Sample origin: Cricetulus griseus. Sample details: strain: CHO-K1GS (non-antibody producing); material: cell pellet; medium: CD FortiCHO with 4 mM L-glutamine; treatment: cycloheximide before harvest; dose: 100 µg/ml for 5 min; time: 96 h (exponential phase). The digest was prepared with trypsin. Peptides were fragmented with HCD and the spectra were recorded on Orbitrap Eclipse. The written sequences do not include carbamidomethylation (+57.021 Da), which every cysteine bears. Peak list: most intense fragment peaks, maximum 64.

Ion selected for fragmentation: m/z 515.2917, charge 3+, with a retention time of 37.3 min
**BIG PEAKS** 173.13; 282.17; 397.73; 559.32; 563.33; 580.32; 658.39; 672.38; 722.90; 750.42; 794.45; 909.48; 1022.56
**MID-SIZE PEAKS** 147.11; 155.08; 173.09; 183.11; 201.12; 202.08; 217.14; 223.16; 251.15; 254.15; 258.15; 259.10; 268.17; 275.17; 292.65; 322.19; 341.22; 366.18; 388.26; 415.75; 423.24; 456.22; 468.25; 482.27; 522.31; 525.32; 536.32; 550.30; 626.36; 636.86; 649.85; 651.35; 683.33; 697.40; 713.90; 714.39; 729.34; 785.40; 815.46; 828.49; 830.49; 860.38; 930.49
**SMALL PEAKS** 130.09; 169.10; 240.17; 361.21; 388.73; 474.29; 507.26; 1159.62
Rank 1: VTAIHIDPATHLQK 99%
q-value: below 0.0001
Observed mass: 1542.853 Da
Order not fixed by the main ion series: none
Fragment matches: y1 = 147.11, y2 = 275.17, y3 = 388.26, y4 = 525.32, y5 = 626.36, y6 = 697.40, y7 = 794.45, y7^2 = 397.73, y8 = 909.48, y9 = 1022.56, y10 = 1159.62, y10^2 = 580.32, y11^2 = 636.86, y12^2 = 672.38, y13^2 = 722.90, y13^3 = 482.27, b2 = 201.12, b5 = 522.31, b7 = 750.42, y1-NH3 = 130.09, y2-NH3 = 258.15, y7-H2O^2 = 388.73, y13-H2O^2 = 713.90, y13-NH3^2 = 714.39, b2-H2O = 183.11, b3-H2O = 254.15, a2 = 173.13, internal TA-H2O = 155.08, internal PA = 169.10, internal TA = 173.09, internal IH-CO = 223.16, internal IH = 251.15, internal AIH = 322.19, internal HID = 366.18, internal TAIH = 423.24
Probably co-isolated: NSGLVSVTPR, charge 2, m/z 515.29; its peaks: b2 = 202.08, b3 = 259.10, y5 = 559.32, y6 = 658.39, y8 = 828.49